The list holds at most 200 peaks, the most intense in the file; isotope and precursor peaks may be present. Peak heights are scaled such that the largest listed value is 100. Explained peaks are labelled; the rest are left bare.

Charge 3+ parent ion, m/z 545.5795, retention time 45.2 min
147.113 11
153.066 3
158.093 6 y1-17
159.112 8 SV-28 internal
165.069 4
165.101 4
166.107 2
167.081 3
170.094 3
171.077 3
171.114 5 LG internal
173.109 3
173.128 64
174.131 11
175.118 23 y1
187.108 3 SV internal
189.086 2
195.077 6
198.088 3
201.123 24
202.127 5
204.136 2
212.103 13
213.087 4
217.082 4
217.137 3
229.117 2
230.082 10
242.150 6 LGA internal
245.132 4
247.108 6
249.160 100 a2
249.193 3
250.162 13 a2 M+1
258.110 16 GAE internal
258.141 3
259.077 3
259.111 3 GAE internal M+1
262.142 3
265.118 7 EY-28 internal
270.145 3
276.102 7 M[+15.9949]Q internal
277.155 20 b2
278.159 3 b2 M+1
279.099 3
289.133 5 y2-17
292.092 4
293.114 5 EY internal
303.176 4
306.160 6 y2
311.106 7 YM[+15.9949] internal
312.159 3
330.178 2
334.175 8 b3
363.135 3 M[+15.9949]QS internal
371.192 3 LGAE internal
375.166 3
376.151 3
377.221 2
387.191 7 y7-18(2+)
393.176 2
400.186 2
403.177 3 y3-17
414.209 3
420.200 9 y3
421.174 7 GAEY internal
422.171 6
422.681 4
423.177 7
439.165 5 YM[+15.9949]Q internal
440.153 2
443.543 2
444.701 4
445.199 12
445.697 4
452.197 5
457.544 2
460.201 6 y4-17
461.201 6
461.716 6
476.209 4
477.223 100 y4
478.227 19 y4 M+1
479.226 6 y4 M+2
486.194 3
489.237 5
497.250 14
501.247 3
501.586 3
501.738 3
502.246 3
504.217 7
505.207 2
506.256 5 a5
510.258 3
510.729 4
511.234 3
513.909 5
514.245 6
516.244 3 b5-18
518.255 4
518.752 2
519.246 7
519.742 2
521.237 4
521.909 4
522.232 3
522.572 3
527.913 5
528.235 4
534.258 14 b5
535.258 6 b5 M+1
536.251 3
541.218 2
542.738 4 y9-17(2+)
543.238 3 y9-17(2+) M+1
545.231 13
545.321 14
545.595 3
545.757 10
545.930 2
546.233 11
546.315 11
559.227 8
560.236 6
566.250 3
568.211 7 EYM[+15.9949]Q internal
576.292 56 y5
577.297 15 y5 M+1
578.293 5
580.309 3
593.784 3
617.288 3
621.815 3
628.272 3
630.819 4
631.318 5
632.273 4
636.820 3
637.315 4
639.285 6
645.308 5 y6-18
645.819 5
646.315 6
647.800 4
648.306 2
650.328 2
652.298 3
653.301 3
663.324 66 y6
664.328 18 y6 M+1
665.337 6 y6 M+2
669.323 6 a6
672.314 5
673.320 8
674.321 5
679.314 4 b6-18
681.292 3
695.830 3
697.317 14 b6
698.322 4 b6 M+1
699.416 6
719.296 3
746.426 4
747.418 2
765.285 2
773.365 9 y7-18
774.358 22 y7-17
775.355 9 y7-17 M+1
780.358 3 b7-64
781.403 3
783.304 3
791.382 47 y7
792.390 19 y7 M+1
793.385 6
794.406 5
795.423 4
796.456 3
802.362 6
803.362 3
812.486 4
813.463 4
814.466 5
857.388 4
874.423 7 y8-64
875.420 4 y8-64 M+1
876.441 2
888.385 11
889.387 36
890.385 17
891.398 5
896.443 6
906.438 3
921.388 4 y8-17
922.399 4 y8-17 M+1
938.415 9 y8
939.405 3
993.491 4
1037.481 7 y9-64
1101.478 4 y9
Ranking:
- YLGAEYM[+15.9949]QSVGNMR - 99%
PTMs: oxidation on M7; Molecular formula: C69H107N19O23S2; Theoretical neutral mass: 1633.7229 Da; Mass error: -3.8 ppm; Cleavages seen: 11 of 13; Protein match: Serotransferrin (Tf, Q921I1); Order not shown by the fragments: Y1-L2, A4-E5

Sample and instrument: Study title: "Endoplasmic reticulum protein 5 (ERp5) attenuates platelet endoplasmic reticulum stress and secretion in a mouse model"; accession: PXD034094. The sample was obtained from Mus musculus. Protease for the digest: trypsin. Note that the data were acquired on Q Exactive HF with HCD fragmentation.